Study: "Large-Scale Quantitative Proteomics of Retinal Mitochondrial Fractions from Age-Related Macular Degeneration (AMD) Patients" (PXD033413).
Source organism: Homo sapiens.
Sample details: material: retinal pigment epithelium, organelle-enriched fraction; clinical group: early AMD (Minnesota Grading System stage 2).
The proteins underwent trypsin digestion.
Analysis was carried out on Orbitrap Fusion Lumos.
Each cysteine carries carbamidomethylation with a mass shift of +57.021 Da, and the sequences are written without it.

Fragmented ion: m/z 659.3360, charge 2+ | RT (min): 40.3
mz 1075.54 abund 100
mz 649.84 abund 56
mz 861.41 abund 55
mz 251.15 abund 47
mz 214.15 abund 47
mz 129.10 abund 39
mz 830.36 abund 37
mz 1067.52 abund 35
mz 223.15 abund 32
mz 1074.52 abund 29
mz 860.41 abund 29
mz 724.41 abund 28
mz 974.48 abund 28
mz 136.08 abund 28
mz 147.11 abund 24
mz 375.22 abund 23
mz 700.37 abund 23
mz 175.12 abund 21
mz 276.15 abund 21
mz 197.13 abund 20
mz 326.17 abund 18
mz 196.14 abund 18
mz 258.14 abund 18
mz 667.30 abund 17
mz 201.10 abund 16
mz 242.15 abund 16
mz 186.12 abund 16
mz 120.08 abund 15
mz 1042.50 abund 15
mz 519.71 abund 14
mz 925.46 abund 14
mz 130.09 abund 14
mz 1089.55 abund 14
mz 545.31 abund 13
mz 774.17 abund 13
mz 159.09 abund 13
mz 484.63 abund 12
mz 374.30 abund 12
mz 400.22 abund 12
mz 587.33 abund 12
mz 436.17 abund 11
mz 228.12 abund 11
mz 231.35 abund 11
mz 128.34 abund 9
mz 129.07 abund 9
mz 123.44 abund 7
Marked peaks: y1 +K 147.11; y2 +E 276.15; y3 +V 375.22; y9 1067.52; b2 +HL 251.15; b6 667.30; b7 +Y 830.36; y1-H2O 129.10; y1-NH3 130.09; y2-H2O 258.14; a2 223.15; imm. Y 136.08
Best match: HLEDTAYLVEK
Reliability: 0.99
Modifications: none; Molecular formula: C59H92N14O20; Theoretical neutral mass: 1316.6612 Da; Matched intensity: 31%; Bonds covered: 6 of 10; Protein's organism: Homo sapiens